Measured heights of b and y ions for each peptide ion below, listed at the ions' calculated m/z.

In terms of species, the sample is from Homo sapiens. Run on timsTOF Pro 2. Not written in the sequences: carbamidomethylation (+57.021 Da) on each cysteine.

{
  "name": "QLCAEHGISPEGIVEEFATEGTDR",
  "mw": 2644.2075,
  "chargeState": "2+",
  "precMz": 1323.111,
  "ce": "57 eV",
  "mz": [402.181,448.215,473.218,678.305,739.319,749.342,796.341,896.411,909.425,996.457,1222.552,1253.564],
  "intensity": [0.525,0.556,1.000,0.389,0.241,0.531,0.136,0.198,0.420,0.179,0.333,0.333],
  "label": ["b3","y4","b4","y6","b6","y7","b7","y8","b8","b9","b11","y11"]
}

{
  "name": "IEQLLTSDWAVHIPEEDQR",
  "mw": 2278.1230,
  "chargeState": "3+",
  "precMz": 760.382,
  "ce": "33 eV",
  "mz": [243.134,303.178,371.193,387.175,418.204,443.717,484.277,547.247,561.781,597.299,597.361,676.290,690.339,697.359,698.408,747.852,773.342,791.368,841.892,886.427,898.434,900.467,954.976,1019.005,1023.485,1083.527,1122.554,1193.591,1506.795,1682.777],
  "intensity": [0.159,0.476,0.783,0.272,0.224,0.100,0.161,0.161,0.233,0.380,0.178,0.137,0.370,0.361,0.193,0.259,1.000,0.609,0.176,0.337,0.191,0.109,0.356,0.341,0.148,0.074,0.159,0.154,0.070,0.020],
  "label": ["b2","y2","b3","y6++","y3","y7++","b4","y4","y9++","y10++","b5","y5","y11++","b12++","b6","y12++","y6","y13++","y14++","y7","y15++","b8","y16++","y17++","y8","y18++","y9","y10","b13","y14"]
}

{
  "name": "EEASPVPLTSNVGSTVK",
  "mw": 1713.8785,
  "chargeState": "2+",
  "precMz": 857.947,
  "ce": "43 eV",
  "mz": [330.130,417.162,491.282,514.214,590.351,613.283,704.394,710.336,791.426,823.420,892.473,924.467,1005.557,1102.610,1298.731,1385.763,1456.801,1469.712],
  "intensity": [0.953,0.577,0.758,0.557,1.000,0.503,0.315,0.369,0.477,0.550,0.523,0.221,0.725,0.638,0.255,0.295,0.161,0.429],
  "label": ["b3","b4","y5","b5","y6","b6","y7","b7","y8","b8","y9","b9","y10","y11","y13","y14","y15","b15"]
}

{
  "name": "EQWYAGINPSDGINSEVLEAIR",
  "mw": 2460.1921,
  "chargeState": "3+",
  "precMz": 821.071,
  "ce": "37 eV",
  "mz": [258.108,301.187,359.240,444.188,488.283,515.780,601.367,607.251,678.288,700.435,735.310,750.389,807.410,829.478,848.394,892.463,916.510,927.981,962.437,1030.553,1059.489,1102.553,1143.637,1200.658,1315.685,1318.570],
  "intensity": [0.074,0.056,0.716,0.654,0.580,1.000,0.500,0.870,0.895,0.364,0.259,0.827,0.414,0.531,0.426,1.000,0.457,0.630,0.951,0.771,0.333,0.827,0.302,0.500,0.488,0.383],
  "label": ["b2","y5++","y3","b3","y4","y9++","y5","b4","b5","y6","b6","y14++","y15++","y7","b7","y17++","y8","y18++","b8","y9","b9","y20++","y10","y11","y12","b12"]
}

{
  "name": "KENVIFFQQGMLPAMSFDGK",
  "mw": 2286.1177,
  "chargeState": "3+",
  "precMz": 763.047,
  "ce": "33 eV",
  "mz": [426.700,466.230,471.256,483.242,503.771,567.801,584.340,596.311,641.302,661.832,731.409,755.339,852.392,852.400,878.477,965.476,1006.536,1015.497,1153.538,1191.616,1281.597,1322.656],
  "intensity": [0.834,0.331,0.633,0.876,0.829,0.651,0.687,0.396,0.799,0.550,1.000,0.491,0.639,0.722,0.337,0.687,0.391,0.468,0.568,0.468,0.124,0.604],
  "label": ["y8++","y4","b4","y9++","b8++","b9++","b5","b10++","y12++","b11++","b6","y7","y8","y15++","b7","y9","b8","y18++","y11","b10","y12","b11"]
}

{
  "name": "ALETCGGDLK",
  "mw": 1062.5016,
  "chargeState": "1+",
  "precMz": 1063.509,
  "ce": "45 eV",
  "mz": [632.271,649.297,750.345,804.319,992.472],
  "intensity": [0.625,0.352,0.703,1.000,0.750],
  "label": ["b6","y6","y7","b8","y9"]
}

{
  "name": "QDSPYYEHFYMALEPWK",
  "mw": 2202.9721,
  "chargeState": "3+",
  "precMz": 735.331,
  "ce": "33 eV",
  "mz": [430.245,559.287,661.324,672.372,725.845,743.409,807.376,874.449,888.908,937.435,980.951,1037.512,1184.581],
  "intensity": [0.518,0.734,0.490,0.650,0.923,0.594,1.000,0.706,0.727,0.280,0.783,0.350,0.399],
  "label": ["y3","y4","y10++","y5","y11++","y6","y12++","y7","y13++","y14++","y15++","y8","y9"]
}

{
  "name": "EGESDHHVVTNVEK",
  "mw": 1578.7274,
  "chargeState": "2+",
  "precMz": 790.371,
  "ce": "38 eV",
  "mz": [590.314,788.451,792.291,891.359,990.428,1091.475,1205.518,1304.587],
  "intensity": [1.000,0.521,0.442,0.374,0.626,0.405,0.399,0.454],
  "label": ["y5","y7","b7","b8","b9","b10","b11","b12"]
}

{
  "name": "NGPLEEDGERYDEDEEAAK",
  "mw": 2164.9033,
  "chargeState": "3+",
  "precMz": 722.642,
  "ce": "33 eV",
  "mz": [418.230,511.251,662.299,688.292,706.302,763.816,810.326,828.337,892.858,906.369,949.400,997.927,1026.438,1655.667],
  "intensity": [0.379,0.108,0.390,0.687,0.779,0.764,0.528,0.790,1.000,0.472,0.456,0.580,0.518,0.174],
  "label": ["y4","b5","y6","b12++","y12++","y13++","b14++","y14++","y15++","y8","y16++","y17++","y18++","y14"]
}

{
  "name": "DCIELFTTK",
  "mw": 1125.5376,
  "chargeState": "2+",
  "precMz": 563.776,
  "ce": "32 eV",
  "mz": [276.065,349.208,496.277,609.361,738.403,851.487],
  "intensity": [0.857,0.624,0.880,1.000,0.707,0.887],
  "label": ["b2","y3","y4","y5","y6","y7"]
}

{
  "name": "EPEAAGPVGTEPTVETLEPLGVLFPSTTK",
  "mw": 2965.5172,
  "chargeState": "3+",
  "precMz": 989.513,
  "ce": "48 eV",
  "mz": [349.208,427.182,498.219,533.293,555.241,580.340,680.361,701.403,751.362,793.445,808.384,892.514,909.431,949.535,1038.474,1062.619,1159.672,1236.574,1270.678,1288.715,1335.643,1401.799,1419.245,1631.889],
  "intensity": [0.472,0.256,0.141,0.919,1.000,0.719,0.558,0.191,0.799,0.628,0.633,0.462,0.422,0.382,0.482,0.769,0.447,0.387,0.302,0.231,0.266,0.236,0.462,0.241],
  "label": ["y3","b4","b5","y5","b6","y11++","y6","y13++","b8","y7","b9","y8","b10","y9","b11","y10","y11","b13","y25++","y12","b14","y13","y28++","y15"]
}

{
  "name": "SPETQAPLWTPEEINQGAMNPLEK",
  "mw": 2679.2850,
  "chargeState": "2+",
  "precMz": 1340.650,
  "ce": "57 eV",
  "mz": [276.155,543.241,600.335,614.278,731.376,824.415,859.434,1010.494,1111.542],
  "intensity": [0.983,0.707,0.604,0.474,0.948,0.578,0.578,1.000,0.457],
  "label": ["y2","b5","y5","b6","y6","b8","y8","b9","b10"]
}

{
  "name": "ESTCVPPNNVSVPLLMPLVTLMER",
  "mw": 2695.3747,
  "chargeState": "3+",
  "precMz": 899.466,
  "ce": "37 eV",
  "mz": [478.160,577.229,706.904,748.402,861.486,885.377,906.510,958.539,1012.058,1089.579,1185.521,1202.664,1284.589,1315.748,1412.800],
  "intensity": [0.721,0.844,1.000,0.705,0.418,0.517,0.549,0.517,0.721,0.312,0.558,0.590,0.508,0.090,0.664],
  "label": ["b4","b5","y12++","y6","y7","b8","y16++","y8","y18++","y9","b11","y10","b12","y11","y12"]
}